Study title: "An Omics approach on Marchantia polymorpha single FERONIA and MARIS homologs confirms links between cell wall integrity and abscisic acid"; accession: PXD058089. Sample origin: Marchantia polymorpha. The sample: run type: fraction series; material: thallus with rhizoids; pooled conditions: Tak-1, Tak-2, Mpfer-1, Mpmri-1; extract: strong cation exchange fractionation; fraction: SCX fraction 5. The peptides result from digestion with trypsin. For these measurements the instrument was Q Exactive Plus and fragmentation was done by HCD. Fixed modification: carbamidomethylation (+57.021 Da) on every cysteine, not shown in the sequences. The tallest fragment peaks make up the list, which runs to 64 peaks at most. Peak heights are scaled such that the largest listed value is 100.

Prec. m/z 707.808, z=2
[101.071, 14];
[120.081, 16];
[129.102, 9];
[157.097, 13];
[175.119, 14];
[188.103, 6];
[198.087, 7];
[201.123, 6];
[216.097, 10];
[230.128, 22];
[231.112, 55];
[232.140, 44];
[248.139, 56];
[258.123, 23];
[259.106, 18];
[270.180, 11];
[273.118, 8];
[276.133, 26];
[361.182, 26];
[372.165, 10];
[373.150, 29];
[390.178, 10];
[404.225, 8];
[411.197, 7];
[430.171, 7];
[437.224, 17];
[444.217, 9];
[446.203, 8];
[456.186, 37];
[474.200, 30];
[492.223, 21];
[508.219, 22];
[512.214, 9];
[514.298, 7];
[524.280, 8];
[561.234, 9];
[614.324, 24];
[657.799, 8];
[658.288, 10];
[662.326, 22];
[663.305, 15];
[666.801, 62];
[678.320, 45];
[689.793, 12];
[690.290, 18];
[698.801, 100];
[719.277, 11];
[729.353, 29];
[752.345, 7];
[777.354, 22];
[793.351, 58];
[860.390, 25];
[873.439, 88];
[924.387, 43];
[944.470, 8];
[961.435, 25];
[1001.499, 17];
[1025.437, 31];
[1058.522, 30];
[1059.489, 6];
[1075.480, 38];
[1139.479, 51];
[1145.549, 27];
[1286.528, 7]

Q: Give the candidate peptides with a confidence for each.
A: QFNTMDGIM[+15.9949]EGR (very likely, 95%)

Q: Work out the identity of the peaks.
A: 698.801: parent-H2O(2+) | 793.351: y7 | 248.139: a2 | 1139.479: y10 | 678.320: y6 | 232.140: y2 | 924.387: y8 | 1075.480: y10-CH4SO | 1025.437: y9 | 474.200: b4-NH3 | 373.150: b3-NH3 | 729.353: y7-CH4SO | 276.133: b2 | 361.182: y3 | 860.390: y8-CH4SO | 961.435: y9-CH4SO | 614.324: y6-CH4SO | 258.123: b2-H2O | 508.219: y4 | 259.106: b2-NH3 | 120.081: imm. F | 175.119: y1 | 101.071: a1 | 719.277: b6-H2O | 390.178: b3 | 372.165: b3-H2O | 216.097: NT internal | 444.217: y4-CH4SO | 561.234: y10-H2O(2+) | 198.087: NT-H2O internal | 188.103: NT-CO internal
Probably mixed in: GVLSGGAPLSGDTQR, 2+, precursor 707.87. Ions: 157.097: b2 | 270.180: b3 | 404.225: y3 | 663.305: y6 | 873.439: y8 | 1001.499: y10 | 1058.522: y11 | 1145.549: y12